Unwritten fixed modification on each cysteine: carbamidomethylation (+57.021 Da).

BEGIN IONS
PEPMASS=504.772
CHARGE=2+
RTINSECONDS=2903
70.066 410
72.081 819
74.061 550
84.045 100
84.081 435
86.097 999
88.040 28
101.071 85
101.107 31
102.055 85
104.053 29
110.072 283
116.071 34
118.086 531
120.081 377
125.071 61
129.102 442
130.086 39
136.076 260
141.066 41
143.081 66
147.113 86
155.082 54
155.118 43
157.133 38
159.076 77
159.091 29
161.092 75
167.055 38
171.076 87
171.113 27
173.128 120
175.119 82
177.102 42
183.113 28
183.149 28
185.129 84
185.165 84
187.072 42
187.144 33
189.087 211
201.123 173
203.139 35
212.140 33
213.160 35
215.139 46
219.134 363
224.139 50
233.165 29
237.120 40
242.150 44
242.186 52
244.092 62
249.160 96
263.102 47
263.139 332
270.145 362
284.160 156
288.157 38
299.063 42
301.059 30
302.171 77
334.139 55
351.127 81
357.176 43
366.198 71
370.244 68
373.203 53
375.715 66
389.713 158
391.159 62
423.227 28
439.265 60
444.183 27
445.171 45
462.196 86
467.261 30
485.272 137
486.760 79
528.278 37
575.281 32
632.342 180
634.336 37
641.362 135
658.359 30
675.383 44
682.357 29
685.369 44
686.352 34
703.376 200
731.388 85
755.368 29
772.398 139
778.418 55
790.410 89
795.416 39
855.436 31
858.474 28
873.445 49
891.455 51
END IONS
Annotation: [(72.081, "immonium V"), (74.061, "immonium T"), (84.045, "immonium Q-NH3"), (84.081, "immonium K-NH3"), (86.097, "immonium L/I"), (88.040, "immonium D"), (101.071, "immonium Q"), (101.107, "a1"), (118.086, "y1"), (120.081, "immonium F"), (201.123, "y2-H2O"), (219.134, "y2"), (242.186, "b2"), (288.157, "y3-H2O"), (334.139, "DFA internal"), (357.176, "LQD internal"), (370.244, "b3"), (391.159, "QDF internal"), (462.196, "QDFA internal"), (467.261, "b4-H2O"), (485.272, "b4"), (632.342, "b5"), (675.383, "a6"), (685.369, "b6-H2O"), (686.352, "b6-NH3"), (703.376, "b6"), (772.398, "b7-H2O"), (790.410, "b7"), (873.445, "b8-H2O"), (891.455, "b8")]
Likeliest peptide: KLQDFASTV (confidence 99%)
PTMs: none | Share of listed intensity explained: 50% | From protein: Myosin-11 (MYH11, P35749) | Residues: 1379-1387 | Species: Homo sapiens | Neutral mass: 1007.529 Da | Peptide ends: one end was not made by the enzyme | Order not shown by the fragments: K1-L2

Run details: Sample: Homo sapiens. Label-free proteomics of skin biopsies comparing lesional and normally looking (uninvolved) skin of plaque psoriasis patients with skin of healthy volunteers. Each patient gave a paired lesional and uninvolved biopsy; volunteers gave one biopsy each (5 per group). Differentially expressed proteins were examined for metabolic changes and estrogen-responsive proteins. Punch biopsies homogenised in liquid nitrogen, SDC lysis with TCEP/chloroacetamide, trypsin digestion, SDB-RPS StageTip cleanup; nano-LC on C18 column (55 min gradient), Q Exactive Plus DDA with HCD, label-free MaxQuant quantification. The sample: material: healthy skin; clinical group: healthy volunteer. Proteolytic enzyme: trypsin. The data were collected using HCD fragmentation.